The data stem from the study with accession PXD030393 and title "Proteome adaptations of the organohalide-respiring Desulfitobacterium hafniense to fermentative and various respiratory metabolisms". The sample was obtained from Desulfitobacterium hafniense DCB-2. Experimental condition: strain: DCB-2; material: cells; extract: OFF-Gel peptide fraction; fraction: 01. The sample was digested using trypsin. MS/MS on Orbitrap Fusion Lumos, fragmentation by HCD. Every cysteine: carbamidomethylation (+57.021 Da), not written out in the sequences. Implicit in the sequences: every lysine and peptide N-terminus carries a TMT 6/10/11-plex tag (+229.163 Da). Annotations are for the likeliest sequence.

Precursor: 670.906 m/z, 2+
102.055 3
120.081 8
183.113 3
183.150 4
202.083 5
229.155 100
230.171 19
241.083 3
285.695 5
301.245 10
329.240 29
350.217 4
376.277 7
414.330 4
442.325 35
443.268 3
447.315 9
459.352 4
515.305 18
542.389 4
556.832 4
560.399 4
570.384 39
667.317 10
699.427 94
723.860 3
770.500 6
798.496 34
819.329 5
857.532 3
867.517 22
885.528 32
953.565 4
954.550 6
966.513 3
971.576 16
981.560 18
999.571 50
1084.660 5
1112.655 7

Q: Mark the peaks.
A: y2 +PL (229.155), b1 +V (329.240), b2 +I (442.325), b3 +Q (570.384), b4 +E (699.427), b5 +V (798.496), b6 +S (885.528), b7 +N (999.571), b8 +L (1112.655), b6-H2O (867.517), b7-H2O (981.560), a1 (301.245), a2 (414.330), a3 (542.389), a5 (770.500), a6 (857.532), a7 (971.576), a8 (1084.660), SN internal (202.083), imm. E (102.055), tag ion (230.171)

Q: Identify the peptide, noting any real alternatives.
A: VIQEVSNLPL
Confidence in the match: 0.99

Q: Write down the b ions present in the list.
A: b1, b2, b3, b4, b5, b6, b7 and b8.

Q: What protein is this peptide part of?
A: Dihydropteroate synthase DHPS (Dhaf_2792, B8FX97), residues 65 to 74.

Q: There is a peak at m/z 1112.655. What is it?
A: mz=1112.655; ion=b8; description=the first 8 residues (VIQEVSNL), charge 1+

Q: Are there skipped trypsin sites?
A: No, none.